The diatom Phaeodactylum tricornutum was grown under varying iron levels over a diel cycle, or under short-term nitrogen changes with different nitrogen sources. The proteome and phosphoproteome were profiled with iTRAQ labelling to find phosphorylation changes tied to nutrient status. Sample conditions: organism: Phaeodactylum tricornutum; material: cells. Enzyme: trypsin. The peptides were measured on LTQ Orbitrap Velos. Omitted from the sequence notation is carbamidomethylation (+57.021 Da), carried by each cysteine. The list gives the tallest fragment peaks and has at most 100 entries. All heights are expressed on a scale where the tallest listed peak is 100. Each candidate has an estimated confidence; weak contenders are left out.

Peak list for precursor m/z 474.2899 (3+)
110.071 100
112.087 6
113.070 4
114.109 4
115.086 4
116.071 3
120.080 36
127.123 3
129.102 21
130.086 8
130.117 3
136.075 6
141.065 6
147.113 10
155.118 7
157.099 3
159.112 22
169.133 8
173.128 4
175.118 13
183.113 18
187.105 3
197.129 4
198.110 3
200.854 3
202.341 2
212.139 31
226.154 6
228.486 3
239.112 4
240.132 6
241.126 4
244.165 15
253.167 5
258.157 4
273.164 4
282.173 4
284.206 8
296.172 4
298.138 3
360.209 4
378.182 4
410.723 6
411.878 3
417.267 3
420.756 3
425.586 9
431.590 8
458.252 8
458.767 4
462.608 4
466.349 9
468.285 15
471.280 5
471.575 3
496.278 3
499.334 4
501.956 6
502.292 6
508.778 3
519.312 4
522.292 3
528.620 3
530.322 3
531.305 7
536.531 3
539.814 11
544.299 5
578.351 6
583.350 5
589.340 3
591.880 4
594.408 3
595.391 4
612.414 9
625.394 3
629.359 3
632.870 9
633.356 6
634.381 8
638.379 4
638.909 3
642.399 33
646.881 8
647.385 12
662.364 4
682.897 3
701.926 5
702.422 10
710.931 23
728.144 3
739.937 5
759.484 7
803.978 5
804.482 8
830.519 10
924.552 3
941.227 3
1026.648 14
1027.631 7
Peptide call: HTRPVAFIRVPK (very high)
Molecular formula: C66H109N21O14
Calculated monoisotopic mass: 1419.8463 Da
Matched intensity: 47%
Neutral mass: 1419.848 Da
Labelled peaks:
mz,ion
147.113,y1
244.165,y2
499.334,y4
612.414,y5
759.484,y6
830.519,y7
1026.648,y9
591.880,y10++
642.399,y11++
239.112,b2
198.110,b3++
296.172,b5++
662.364,b6
539.814,b9++
589.340,b10++
129.102,y1-H2O
130.086,y1-NH3
226.154,y2-H2O
595.391,y5-NH3
378.182,b3-NH3
531.305,b9-NH3++
629.359,b11-NH3++
468.285,precursor-H2O+++
710.931,precursor++
110.071,immonium H
112.087,immonium R-NH3
120.080,immonium F